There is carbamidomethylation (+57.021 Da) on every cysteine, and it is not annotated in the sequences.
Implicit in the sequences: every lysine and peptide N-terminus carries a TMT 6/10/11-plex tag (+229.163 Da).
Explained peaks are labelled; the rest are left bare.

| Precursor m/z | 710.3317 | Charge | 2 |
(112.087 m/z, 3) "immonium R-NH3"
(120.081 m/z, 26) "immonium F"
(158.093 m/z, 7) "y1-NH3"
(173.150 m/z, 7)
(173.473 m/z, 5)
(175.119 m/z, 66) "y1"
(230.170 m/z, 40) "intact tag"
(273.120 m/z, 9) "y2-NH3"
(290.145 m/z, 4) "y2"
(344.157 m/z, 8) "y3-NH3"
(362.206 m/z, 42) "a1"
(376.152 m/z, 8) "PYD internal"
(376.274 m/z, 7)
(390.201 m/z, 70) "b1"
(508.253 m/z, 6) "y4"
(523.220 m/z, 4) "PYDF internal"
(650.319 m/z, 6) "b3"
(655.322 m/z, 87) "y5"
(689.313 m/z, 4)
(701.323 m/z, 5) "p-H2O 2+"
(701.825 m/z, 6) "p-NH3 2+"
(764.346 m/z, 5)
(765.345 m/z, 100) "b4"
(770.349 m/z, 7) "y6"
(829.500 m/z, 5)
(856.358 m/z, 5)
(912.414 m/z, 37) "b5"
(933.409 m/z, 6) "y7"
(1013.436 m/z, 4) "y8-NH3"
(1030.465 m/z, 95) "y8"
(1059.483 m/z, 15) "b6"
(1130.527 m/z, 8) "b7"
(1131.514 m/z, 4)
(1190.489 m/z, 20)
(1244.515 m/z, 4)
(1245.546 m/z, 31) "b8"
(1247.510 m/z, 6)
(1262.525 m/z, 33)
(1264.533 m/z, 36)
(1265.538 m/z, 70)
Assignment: CPYDFFADR - 99%
PTMs: only the fixed ones | Precursor error: -0.2 ppm | Explained intensity: 77% | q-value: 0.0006

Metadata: The sample was prepared from Chlamydomonas reinhardtii. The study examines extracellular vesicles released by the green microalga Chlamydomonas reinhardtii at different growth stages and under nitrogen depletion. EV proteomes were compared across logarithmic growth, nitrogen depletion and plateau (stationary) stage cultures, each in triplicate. Recorded for this sample: material: extracellular vesicles from culture medium. Digestion enzyme: trypsin. Acquisition: HCD on Orbitrap Fusion.